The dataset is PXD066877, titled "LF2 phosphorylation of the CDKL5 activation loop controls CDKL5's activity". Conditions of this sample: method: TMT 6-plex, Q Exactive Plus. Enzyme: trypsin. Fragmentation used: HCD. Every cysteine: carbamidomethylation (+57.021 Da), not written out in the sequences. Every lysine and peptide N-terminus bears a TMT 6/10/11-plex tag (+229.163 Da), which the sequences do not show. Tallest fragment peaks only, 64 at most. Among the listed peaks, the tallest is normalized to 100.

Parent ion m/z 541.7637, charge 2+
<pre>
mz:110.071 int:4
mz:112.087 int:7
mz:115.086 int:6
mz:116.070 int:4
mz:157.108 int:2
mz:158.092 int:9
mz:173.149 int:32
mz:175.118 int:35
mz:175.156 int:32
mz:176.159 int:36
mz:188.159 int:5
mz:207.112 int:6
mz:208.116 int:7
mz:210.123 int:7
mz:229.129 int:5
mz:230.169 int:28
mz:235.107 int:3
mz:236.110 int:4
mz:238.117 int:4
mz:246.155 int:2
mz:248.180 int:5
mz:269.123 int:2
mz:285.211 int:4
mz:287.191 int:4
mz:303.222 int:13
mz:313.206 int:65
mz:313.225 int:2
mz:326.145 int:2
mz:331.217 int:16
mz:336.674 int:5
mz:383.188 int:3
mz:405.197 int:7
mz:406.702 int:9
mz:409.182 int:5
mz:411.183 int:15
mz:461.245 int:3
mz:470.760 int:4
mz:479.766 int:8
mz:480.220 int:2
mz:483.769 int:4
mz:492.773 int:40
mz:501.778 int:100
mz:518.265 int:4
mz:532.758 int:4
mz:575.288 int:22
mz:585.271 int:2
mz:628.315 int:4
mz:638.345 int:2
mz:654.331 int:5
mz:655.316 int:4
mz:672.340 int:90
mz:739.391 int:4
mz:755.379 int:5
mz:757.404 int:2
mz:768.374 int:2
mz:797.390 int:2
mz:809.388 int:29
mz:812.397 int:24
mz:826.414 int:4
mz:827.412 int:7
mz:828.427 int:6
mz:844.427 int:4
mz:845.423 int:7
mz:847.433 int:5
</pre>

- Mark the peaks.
  - 112.087: immonium R-NH3
- 157.108: y1-H2O
- 158.092: y1-NH3
- 175.118: y1
- 229.129: y2-NH3
- 230.169: whole tag
- 246.155: y2
- 269.123: internal PGGG
- 326.145: internal PGGGG
- 336.674: y8^2
- 383.188: a1
- 411.183: b1
- 461.245: y5
- 492.773: precursor-H3PO4^2
- 518.265: y6
- 532.758: precursor-H2O^2
- 575.288: y7
- 638.345: b6-H3PO4
- 654.331: y8-H2O
- 655.316: y8-NH3
- 672.340: y8
- 739.391: b7-H3PO4

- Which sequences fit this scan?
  {"T[+79.9663]PGGGGTAR": 0.99}

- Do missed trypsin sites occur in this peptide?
  Zero.